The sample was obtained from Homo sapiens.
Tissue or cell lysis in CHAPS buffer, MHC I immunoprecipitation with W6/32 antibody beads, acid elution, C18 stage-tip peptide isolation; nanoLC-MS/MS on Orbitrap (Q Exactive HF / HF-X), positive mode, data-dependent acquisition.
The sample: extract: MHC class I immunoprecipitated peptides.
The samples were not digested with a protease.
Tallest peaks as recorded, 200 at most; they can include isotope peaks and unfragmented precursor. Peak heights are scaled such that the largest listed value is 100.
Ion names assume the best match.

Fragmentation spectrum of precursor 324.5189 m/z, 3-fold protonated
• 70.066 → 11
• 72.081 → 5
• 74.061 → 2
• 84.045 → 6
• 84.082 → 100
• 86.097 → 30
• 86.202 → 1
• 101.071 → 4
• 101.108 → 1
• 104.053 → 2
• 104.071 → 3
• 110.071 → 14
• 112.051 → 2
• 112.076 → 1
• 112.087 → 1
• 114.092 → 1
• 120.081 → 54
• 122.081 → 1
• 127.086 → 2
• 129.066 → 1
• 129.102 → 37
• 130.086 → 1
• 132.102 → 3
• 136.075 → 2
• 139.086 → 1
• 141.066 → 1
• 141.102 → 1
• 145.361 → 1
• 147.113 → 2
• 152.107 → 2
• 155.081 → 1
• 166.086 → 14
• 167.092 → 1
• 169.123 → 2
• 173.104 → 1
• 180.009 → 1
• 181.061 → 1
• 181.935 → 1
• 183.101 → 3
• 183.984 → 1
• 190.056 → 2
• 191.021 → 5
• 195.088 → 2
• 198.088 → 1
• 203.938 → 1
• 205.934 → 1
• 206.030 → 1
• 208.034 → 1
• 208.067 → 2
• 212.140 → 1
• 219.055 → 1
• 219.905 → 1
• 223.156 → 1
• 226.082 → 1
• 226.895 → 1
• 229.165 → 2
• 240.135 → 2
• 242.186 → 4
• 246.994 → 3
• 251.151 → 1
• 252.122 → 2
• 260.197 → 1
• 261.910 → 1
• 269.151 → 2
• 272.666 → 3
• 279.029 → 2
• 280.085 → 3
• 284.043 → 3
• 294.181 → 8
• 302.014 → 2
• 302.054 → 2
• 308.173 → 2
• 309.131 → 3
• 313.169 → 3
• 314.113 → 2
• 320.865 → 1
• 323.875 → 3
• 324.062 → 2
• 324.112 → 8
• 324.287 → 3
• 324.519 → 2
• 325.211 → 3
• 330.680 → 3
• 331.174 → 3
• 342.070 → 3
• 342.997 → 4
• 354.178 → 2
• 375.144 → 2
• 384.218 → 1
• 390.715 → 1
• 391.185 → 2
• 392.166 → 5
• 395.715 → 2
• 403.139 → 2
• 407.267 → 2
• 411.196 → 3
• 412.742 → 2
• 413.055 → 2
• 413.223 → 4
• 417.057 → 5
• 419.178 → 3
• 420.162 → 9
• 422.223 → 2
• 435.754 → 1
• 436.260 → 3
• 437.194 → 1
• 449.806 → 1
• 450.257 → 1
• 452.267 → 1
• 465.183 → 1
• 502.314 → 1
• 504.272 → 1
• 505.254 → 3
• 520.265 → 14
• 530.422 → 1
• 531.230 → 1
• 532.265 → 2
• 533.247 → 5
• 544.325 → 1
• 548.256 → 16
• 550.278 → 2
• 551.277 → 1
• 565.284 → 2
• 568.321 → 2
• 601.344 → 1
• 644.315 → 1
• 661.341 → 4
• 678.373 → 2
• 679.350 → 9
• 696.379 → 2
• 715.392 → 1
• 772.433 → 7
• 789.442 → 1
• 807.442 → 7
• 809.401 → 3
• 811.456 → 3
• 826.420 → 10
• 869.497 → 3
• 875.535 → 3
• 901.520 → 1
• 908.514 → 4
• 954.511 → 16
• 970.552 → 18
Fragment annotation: imm(Q-NH3) at 84.045, imm(K-NH3) at 84.082, imm(L/I) at 86.097, imm(Q) at 101.071, a1 at 101.108, imm(H) at 110.071, b2-H2O++ at 120.081, y1 at 166.086, a2 at 229.165, b2-NH3 at 240.135, y4++ at 272.666, y2 at 294.181, int. GHI at 308.173, int. NGH at 309.131, p+++ at 324.519, b6-H2O++ at 330.680, b6-NH3++ at 331.174, b3-NH3 at 354.178, y3 at 407.267, b4-NH3 at 411.196, y7++ at 422.223, y4 at 544.325, b5-NH3 at 548.256, b5 at 565.284, y5 at 601.344, b6-NH3 at 661.341, b6 at 678.373, y6 at 715.392, b7-NH3 at 789.442, y7-NH3 at 826.420
Plausible peptides:
#1 KQNGHIKF	confident, 99%
Precursor error: +0.0 ppm
Intensity explained: 48%
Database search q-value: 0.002
Residues whose order the peaks leave open: none